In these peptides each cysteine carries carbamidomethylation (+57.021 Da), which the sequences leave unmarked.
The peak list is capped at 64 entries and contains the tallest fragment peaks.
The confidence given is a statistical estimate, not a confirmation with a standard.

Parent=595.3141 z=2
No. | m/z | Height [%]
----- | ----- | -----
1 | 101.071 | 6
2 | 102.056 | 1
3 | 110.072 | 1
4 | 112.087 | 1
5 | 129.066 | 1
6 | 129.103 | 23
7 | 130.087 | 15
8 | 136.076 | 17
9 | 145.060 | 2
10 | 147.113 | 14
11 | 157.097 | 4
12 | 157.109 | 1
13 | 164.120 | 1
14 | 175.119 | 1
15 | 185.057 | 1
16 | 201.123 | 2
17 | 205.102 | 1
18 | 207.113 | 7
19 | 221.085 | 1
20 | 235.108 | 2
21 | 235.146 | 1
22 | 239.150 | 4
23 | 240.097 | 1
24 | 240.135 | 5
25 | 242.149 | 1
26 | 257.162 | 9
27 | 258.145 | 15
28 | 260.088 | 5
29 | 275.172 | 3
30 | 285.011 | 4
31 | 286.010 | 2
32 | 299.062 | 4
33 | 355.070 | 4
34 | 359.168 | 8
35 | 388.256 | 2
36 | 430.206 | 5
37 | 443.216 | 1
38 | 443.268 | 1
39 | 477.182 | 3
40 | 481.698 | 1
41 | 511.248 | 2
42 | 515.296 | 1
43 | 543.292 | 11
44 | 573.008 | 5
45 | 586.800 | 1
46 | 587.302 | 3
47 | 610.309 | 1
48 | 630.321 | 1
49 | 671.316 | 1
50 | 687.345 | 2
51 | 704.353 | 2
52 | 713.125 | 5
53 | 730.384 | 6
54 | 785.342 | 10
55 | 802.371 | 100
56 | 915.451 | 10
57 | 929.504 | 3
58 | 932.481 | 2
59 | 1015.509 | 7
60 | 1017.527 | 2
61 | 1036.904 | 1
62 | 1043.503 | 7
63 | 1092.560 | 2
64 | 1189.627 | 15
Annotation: y1 +K (147.113), y2 +Q (275.172), y3 +I (388.256), b3 +RSD (359.168), b4 +A (430.206), b5 +L (543.292), b6 +S (630.321), b7 +G (687.345), b8 +D (802.371), b9 +I (915.451), b10 +Q (1043.503), y1-H2O (129.103), y1-NH3 (130.087), y2-H2O (257.162), y2-NH3 (258.145), y10-H2O (1015.509), b8-NH3 (785.342), a5 (515.296), prec-NH3++ (586.800), prec (1189.627), internal SG (145.060), internal LS (201.123), internal IQ (242.149), internal SGD (260.088), immonium Q (101.071), immonium R-NH3 (112.087)
Putative IDs:
1. RSDALSGDIQK	0.99
Formula: C48H84N16O19 | Theoretical neutral mass: 1188.6099 Da | Mass error: +3.2 ppm | Bond coverage: 8 of 10 | Order taken from the database: R1-D3

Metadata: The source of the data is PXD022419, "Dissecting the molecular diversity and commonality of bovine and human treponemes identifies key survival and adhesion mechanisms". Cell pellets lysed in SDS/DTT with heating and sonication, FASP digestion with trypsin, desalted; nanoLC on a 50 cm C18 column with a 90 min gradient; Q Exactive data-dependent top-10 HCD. Sample details: organism: Treponema sp. T19; material: cell pellet. Proteins were digested with trypsin. MS instrument: Q Exactive.